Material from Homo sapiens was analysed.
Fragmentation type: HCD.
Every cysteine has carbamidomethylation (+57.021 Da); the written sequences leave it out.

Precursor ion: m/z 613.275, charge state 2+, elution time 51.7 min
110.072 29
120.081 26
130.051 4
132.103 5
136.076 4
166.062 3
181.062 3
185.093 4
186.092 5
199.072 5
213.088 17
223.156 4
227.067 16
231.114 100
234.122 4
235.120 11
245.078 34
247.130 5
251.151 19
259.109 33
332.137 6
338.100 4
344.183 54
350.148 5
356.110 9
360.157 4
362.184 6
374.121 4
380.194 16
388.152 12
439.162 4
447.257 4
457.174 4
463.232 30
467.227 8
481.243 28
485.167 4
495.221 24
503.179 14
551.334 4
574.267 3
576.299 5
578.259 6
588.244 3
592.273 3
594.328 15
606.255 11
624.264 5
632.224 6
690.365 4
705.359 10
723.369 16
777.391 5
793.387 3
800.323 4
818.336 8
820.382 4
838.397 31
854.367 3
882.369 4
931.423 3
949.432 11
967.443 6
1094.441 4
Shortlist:
1. [Gln->pyro-Glu]-QFEDELHPDL (confident)
Modified residues: cyclisation to pyroglutamate on the N-terminus
Chemical formula: C55H76N12O20
Calculated mass: 1224.5299 Da
From protein: Peptidyl-prolyl cis-trans isomerase-like 1 (PPIL1, Q9Y3C6)
Organism: Homo sapiens
Neutral mass: 1224.535 Da
Stretches of unproven order: Q1-F2
Peak assignments: immonium H = 110.07; immonium F = 120.08; y(1) = 132.10; internal PD-CO = 185.09; internal PD = 213.09; internal LH-CO = 223.16; internal ED-H2O = 227.07; a(2) = 231.11; internal HP = 235.12; internal ED = 245.08; y(2) = 247.13; internal LH = 251.15; b(2) = 259.11; y(3) = 344.18; internal HPD = 350.15; internal EDE-H2O = 356.11; a(3) = 360.16; internal ELH-H2O = 362.18; internal EDE = 374.12; internal ELH = 380.19; b(3) = 388.15; y(4)-H2O = 463.23; y(4) = 481.24; b(4)-H2O = 485.17; internal DELH = 495.22; b(4) = 503.18; y(5) = 594.33; b(5) = 632.22; y(6)-H2O = 705.36; y(6) = 723.37; y(7)-H2O = 820.38; y(7) = 838.40; a(7) = 854.37; b(7) = 882.37; y(8)-H2O = 949.43; y(8) = 967.44; b(9) = 1094.44